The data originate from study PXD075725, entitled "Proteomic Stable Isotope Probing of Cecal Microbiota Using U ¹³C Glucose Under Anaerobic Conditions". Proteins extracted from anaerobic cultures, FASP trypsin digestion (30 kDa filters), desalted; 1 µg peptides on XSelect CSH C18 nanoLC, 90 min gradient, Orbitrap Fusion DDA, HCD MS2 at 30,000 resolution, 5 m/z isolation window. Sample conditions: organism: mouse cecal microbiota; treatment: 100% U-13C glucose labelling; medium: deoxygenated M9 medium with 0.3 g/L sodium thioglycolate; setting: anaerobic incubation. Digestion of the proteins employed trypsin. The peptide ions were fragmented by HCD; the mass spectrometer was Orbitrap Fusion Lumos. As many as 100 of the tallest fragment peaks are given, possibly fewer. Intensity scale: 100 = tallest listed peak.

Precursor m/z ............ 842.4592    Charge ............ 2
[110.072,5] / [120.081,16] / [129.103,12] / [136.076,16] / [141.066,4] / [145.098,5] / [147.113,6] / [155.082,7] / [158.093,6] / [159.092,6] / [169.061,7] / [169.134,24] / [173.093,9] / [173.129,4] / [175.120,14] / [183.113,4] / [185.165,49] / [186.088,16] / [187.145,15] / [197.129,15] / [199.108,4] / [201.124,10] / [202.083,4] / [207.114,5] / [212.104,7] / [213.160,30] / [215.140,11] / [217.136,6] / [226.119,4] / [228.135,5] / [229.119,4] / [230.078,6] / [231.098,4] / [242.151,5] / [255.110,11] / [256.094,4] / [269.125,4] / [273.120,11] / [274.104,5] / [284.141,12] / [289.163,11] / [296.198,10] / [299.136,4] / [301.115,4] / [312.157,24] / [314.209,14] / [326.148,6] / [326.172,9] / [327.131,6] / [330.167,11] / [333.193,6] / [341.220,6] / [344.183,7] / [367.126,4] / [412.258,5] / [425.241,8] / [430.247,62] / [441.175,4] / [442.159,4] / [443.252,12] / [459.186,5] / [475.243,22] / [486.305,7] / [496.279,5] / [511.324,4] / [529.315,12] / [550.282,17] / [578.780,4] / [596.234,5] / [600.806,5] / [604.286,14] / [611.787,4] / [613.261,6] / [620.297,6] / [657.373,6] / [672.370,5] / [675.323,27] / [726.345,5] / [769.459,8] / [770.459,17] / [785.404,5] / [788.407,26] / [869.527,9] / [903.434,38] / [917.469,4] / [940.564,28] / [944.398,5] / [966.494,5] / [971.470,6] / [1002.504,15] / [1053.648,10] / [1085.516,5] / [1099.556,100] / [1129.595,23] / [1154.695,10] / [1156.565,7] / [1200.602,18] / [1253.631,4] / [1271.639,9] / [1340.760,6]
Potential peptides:
1) ANSADATIAVLQVPWK | 99%
PTMs: none; Theoretical neutral mass: 1682.8992 Da; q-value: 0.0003; Precursor neutral mass: 1682.904 Da; Order not shown by the fragments: A1-N2
Explained peaks: [(430.247, "y3"), (940.564, "y8"), (770.459, "y6"), (186.088, "b2"), (529.315, "y4"), (129.103, "y1-H2O"), (255.110, "b3-H2O"), (273.120, "b3"), (1053.648, "y9"), (1154.695, "y10"), (869.527, "y7"), (169.061, "b2-NH3"), (333.193, "y2"), (657.373, "y5"), (159.092, "imm. W"), (158.093, "a2"), (327.131, "b4-NH3"), (147.113, "y1"), (326.148, "b4-H2O"), (613.261, "b7-H2O"), (341.220, "int(VLQ)"), (1340.760, "y12"), (459.186, "b5"), (274.104, "int(SAD)"), (412.258, "int(AVLQ)"), (726.345, "b8-H2O"), (441.175, "b5-H2O"), (256.094, "b3-NH3"), (442.159, "b5-NH3")]
Probably co-isolated: LVTLDNEADNATATPVDLAEWGGR (3+), giving y1 175.120, b2 213.160, y3 289.163, b3 314.209, y4 475.243, y5 604.286, y6 675.323, b7 785.404, y7 788.407, y8 903.434, b9 971.470, y9 1002.504, b10 1085.516, y10 1099.556, y11 1200.602, y12 1271.639